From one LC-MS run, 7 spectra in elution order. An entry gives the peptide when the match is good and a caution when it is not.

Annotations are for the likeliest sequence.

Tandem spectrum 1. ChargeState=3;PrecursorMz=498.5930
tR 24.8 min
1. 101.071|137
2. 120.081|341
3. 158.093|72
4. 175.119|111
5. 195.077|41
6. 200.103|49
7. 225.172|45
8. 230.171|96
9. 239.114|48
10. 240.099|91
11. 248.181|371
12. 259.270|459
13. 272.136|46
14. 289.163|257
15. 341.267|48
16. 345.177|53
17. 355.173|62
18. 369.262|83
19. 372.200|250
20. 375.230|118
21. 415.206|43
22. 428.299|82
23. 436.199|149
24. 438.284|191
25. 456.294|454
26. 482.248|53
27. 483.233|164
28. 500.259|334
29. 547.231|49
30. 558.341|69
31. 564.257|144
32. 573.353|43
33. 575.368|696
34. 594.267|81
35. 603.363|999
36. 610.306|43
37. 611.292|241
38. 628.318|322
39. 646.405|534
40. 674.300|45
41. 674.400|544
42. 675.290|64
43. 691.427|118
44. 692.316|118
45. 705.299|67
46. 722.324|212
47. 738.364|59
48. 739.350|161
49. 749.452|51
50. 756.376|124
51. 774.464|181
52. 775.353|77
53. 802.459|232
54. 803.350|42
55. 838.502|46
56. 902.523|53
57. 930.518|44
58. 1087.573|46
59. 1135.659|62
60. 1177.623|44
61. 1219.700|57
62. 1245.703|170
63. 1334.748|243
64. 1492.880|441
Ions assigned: 101.071 = imm(Q) | 120.081 = imm(F) | 158.093 = y(1)-NH3 | 175.119 = y(1) | 272.136 = y(3)-NH3 | 289.163 = y(3) | 341.267 = a(3) | 369.262 = b(3) | 372.200 = y(4)-CH4SO | 428.299 = a(4) | 436.199 = y(4) | 438.284 = b(4)-H2O | 456.294 = b(4) | 500.259 = y(5)-CH4SO | 547.231 = y(5)-NH3 | 564.257 = y(5) | 575.368 = a(5) | 603.363 = b(5) | 628.318 = y(6)-CH4SO | 646.405 = a(6) | 674.400 = b(6) | 675.290 = y(6)-NH3 | 692.316 = y(6) | 756.376 = y(7)-CH4SO | 774.464 = a(7) | 802.459 = b(7) | 803.350 = y(7)-NH3 | 902.523 = a(8) | 930.518 = b(8)
First choice: RLVSFAQQQM(ox)GGR
Reliability: 99%

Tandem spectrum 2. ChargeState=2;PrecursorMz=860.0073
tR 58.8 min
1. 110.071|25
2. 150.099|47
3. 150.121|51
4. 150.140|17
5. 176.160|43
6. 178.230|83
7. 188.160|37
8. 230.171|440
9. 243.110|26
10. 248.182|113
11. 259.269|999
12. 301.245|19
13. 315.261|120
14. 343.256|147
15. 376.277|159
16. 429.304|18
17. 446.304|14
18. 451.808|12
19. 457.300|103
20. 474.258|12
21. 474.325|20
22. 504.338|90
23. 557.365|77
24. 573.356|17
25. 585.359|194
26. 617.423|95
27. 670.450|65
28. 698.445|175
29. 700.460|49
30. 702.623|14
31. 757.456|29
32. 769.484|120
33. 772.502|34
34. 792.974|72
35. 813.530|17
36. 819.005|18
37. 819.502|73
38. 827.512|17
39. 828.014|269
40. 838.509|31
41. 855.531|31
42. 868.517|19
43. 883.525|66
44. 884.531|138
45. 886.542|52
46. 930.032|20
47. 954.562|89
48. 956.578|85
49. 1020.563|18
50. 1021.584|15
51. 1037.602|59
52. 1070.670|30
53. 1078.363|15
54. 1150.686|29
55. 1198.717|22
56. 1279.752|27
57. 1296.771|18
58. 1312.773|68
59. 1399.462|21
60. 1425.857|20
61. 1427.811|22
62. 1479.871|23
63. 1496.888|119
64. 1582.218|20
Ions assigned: 230.171 = whole tag | 315.261 = a(1) | 343.256 = b(1) | 376.277 = y(1) | 429.304 = a(2) | 457.300 = b(2) | 504.338 = y(2) | 557.365 = a(3) | 585.359 = b(3) | 617.423 = y(3) | 670.450 = a(4) | 698.445 = b(4) | 700.460 = y(4)-CH4SO | 769.484 = b(5) | 827.512 = precursor-CH4SO++ | 828.014 = precursor-CH4SO++ iso1 | 855.531 = a(6) | 883.525 = b(6) | 884.531 = b(6) iso1 | 954.562 = b(7) | 956.578 = y(7)-CH4SO | 1037.602 = b(8)-CH4SO | 1150.686 = b(9)-CH4SO
First choice: (tmt)-INQLANAM(ox)LQK(tmt) selected as M+1
Reliability: 99%

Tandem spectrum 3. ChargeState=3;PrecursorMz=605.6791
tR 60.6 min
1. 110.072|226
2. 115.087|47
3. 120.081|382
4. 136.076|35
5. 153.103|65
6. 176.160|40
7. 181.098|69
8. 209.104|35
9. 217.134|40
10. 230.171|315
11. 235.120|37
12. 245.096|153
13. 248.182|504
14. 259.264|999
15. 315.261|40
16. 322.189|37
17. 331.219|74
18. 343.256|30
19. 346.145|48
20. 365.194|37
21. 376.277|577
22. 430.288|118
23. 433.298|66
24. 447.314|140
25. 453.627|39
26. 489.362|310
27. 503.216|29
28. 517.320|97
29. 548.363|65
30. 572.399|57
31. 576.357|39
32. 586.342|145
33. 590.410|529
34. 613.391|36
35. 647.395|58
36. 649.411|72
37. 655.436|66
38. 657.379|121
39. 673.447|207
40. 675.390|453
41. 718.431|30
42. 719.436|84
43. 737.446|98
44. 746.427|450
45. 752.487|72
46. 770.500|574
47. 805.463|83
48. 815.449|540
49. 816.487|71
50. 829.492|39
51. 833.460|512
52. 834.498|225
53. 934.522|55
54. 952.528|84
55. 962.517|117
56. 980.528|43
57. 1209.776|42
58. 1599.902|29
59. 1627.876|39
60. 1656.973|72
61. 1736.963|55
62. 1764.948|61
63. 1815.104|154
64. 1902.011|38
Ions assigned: 120.081 = imm(F) | 230.171 = whole tag | 245.096 = int. PM(ox) | 331.219 = b(1) | 346.145 = int. PM(ox)T | 376.277 = y(1) | 430.288 = b(2) | 489.362 = y(2) | 517.320 = b(3) | 572.399 = y(3)-H2O | 586.342 = b(4)-H2O | 590.410 = y(3) | 647.395 = a(5) | 657.379 = b(5)-H2O | 673.447 = y(4)-CH4SO | 675.390 = b(5) | 718.431 = a(6) | 719.436 = y(4)-H2O | 737.446 = y(4) | 746.427 = b(6) | 770.500 = y(5)-CH4SO | 805.463 = a(7) | 815.449 = b(7)-H2O | 816.487 = y(5)-H2O | 833.460 = b(7) | 834.498 = y(5) | 952.528 = a(8) | 962.517 = b(8)-H2O | 980.528 = b(8)
First choice: (tmt)-TVSSAASFPM(ox)TLK(tmt) selected as M+1
Reliability: 99%

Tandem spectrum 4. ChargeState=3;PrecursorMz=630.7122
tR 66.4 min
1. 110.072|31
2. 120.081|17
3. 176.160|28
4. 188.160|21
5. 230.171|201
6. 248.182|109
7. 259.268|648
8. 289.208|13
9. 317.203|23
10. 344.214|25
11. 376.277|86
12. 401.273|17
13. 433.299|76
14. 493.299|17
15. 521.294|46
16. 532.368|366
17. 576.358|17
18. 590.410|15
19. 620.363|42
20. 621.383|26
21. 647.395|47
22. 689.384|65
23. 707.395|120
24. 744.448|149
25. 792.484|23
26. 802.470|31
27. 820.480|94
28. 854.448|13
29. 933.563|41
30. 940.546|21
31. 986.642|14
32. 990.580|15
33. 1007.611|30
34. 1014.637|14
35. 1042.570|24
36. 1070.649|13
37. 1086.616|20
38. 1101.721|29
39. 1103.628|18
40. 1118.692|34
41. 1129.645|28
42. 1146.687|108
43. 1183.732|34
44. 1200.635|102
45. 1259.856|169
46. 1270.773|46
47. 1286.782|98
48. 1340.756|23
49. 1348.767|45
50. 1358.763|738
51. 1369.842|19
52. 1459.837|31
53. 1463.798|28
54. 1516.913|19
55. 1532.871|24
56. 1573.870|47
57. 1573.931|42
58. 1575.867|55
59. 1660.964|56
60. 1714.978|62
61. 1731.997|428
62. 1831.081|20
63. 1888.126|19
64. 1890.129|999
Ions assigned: 120.081 = imm(F) | 230.171 = whole tag | 289.208 = a(1) | 317.203 = b(1) | 376.277 = y(1) | 433.299 = y(2) | 493.299 = a(3) | 521.294 = b(3) | 532.368 = y(3) | 620.363 = b(4) | 647.395 = y(4) | 689.384 = b(5)-H2O | 707.395 = b(5) | 744.448 = y(5) | 792.484 = a(6) | 802.470 = b(6)-H2O | 820.480 = b(6) | 933.563 = b(7) | 940.546 = y(7)-NH3 | 990.580 = b(8) | 1070.649 = y(8) | 1118.692 = a(9) | 1146.687 = b(9) | 1183.732 = y(9) | 1270.773 = y(10) | 1340.756 = b(11)-H2O | 1358.763 = b(11) | 1369.842 = y(11) | 1516.913 = y(12) | 1573.931 = y(13) | 1890.129 = precursor
First choice: (tmt)-SGFVSIIGRPN(deam)VGK(tmt)
Reliability: 99%

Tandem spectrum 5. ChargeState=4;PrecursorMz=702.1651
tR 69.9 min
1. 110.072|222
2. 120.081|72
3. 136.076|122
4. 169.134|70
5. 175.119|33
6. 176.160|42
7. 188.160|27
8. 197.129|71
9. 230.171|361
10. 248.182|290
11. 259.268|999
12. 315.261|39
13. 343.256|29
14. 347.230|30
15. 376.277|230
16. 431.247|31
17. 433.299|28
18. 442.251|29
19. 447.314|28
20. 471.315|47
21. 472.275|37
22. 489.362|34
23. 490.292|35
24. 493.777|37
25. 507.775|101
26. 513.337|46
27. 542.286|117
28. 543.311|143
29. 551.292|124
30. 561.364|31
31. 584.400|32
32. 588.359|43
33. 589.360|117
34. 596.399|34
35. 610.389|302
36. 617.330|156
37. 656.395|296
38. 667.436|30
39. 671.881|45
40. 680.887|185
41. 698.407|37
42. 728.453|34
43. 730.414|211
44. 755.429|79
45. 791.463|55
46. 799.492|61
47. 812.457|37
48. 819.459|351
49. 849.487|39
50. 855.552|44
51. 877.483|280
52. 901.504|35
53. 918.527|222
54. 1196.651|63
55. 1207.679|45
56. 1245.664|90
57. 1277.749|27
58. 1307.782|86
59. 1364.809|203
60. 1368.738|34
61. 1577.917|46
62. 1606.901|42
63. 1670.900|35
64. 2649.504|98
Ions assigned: 110.072 = imm(H) | 136.076 = imm(Y) | 230.171 = whole tag | 376.277 = y(1) | 472.275 = b(2) | 513.337 = y(2) | 543.311 = b(3) | 610.389 = y(3) | 656.395 = b(4) | 698.407 = int. PAGK(tmt)D | 791.463 = a(5) | 819.459 = b(5) | 901.504 = b(6)-NH3 | 918.527 = b(6) | 1307.782 = y(8) | 1364.809 = y(9) | 1577.917 = y(11)
First choice: (tmt)-NQALYVPVLNVGPAGK(tmt)DPHK(tmt) selected as M+1
Reliability: 95%

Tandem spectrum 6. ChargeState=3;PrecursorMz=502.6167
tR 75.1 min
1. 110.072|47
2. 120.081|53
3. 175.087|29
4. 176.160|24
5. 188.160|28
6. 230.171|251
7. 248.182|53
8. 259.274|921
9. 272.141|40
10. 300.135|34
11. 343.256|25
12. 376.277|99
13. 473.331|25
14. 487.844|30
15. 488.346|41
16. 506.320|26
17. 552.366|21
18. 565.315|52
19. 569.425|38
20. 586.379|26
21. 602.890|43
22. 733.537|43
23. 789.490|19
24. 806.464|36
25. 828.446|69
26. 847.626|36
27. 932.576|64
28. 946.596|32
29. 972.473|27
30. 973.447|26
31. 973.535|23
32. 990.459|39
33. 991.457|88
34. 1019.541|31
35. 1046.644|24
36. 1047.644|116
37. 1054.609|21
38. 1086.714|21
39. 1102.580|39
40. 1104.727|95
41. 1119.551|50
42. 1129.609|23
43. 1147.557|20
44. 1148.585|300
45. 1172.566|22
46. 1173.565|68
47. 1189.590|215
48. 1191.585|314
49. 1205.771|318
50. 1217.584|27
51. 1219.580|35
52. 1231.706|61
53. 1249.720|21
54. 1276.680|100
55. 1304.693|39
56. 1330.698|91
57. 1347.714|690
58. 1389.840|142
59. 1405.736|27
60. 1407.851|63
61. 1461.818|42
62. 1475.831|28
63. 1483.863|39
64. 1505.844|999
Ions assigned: none
First choice: no confident match

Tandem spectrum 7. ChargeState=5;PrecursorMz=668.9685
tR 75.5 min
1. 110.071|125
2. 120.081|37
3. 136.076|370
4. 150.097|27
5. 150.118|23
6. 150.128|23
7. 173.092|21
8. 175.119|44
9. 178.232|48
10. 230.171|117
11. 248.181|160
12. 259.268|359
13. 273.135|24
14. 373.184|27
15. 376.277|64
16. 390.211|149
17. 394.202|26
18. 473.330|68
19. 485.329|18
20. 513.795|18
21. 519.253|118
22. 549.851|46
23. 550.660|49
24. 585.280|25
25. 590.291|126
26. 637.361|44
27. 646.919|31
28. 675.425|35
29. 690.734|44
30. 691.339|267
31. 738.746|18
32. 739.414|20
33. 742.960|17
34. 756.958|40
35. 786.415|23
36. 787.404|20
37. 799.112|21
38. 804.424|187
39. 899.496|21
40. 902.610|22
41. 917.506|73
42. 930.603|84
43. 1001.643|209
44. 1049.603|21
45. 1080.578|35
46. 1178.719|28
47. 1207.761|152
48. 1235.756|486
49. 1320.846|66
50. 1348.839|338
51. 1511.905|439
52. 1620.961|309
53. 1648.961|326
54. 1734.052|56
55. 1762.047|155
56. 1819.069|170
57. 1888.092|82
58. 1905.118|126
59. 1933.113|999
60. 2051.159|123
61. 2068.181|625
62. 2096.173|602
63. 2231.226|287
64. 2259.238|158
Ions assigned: 110.071 = imm(H) | 136.076 = imm(Y) | 173.092 = int. TA | 175.119 = y(1) | 230.171 = whole tag | 373.184 = y(4)-NH3 | 390.211 = y(4) | 394.202 = y(8)-NH3++ | 519.253 = y(5) | 549.851 = b(6)++ | 590.291 = y(6) | 691.339 = y(7) | 786.415 = y(8)-H2O | 787.404 = y(8)-NH3 | 804.424 = y(8) | 899.496 = y(9)-H2O | 902.610 = a(4) | 917.506 = y(9) | 930.603 = b(4) | 1001.643 = b(5) | 1080.578 = y(10) | 1207.761 = a(7) | 1235.756 = b(7) | 1320.846 = a(8) | 1348.839 = b(8) | 1511.905 = b(9) | 1620.961 = a(10) | 1648.961 = b(10) | 1734.052 = a(11) | 1762.047 = b(11) | 1819.069 = b(12) | 1905.118 = a(13) | 1933.113 = b(13) | 2068.181 = a(14) | 2096.173 = b(14) | 2259.238 = b(15)
First choice: (tmt)-K(tmt)LTEAPHLYHIGNYYYLLTAEGGTR selected as M+2
Reliability: 99%

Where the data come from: Sample origin: Bacillus subtilis PY79. Recorded for this sample: strain: PY79; material: mature spores; extract: high pH reversed-phase peptide fraction; fraction: 7. The proteins were cleaved with trypsin. Acquired on Orbitrap Fusion.